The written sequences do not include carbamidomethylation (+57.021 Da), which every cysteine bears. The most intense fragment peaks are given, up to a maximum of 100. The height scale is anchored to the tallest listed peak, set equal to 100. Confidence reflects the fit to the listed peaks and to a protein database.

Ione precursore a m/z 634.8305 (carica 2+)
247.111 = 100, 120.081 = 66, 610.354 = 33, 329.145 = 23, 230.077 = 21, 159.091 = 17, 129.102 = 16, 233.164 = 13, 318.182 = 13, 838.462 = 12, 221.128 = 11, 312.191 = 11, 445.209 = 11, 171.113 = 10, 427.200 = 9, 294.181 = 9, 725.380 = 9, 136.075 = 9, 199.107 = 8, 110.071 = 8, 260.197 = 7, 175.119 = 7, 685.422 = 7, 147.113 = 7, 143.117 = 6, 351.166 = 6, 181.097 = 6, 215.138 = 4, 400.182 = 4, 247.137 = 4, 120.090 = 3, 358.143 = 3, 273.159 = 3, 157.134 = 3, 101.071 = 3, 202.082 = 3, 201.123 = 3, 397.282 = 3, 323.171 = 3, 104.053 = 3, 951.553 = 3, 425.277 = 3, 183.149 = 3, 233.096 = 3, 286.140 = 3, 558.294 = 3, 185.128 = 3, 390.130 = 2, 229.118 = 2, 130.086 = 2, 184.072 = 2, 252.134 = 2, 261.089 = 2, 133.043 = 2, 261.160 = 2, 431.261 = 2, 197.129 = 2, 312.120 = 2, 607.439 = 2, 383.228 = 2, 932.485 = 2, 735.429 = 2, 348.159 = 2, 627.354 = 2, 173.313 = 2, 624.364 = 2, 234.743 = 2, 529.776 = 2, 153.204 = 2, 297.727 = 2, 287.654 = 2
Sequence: NDVAPTIIPTPM 0.99
Mods: none
Theoretical neutral mass: 1267.6482 Da
Explained intensity: 37%
Bond coverage: 7 of 11
Species: Homo sapiens
Specificity: one end was not made by the enzyme
Fragment ions:
- immonium M, 104.053
- a2, 202.082
- b2, 230.077
- y2, 247.111
- internal-DVA, 286.140
- internal-PTI-H2O, 294.181
- b3-NH3, 312.120
- internal-PTI, 312.191
- b3, 329.145
- y3, 348.159
- internal-APTI, 383.228
- b4, 400.182
- internal-PTII, 425.277
- y4-H2O, 427.200
- y4, 445.209
- y5, 558.294

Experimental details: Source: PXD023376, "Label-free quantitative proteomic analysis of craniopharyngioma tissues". Derived from Homo sapiens. Label-free proteomic comparison of the two craniopharyngioma subtypes, adamantinomatous (ACP) and papillary (PCP), using frozen tumor tissue. Six ACP and six PCP tumors were each analysed by single-run LC-MS/MS to find subtype-associated protein changes. Conditions of this sample: material: tumor tissue; clinical group: papillary craniopharyngioma. Digestion was done with trypsin. For these measurements the instrument was Q Exactive Plus and fragmentation was done by HCD.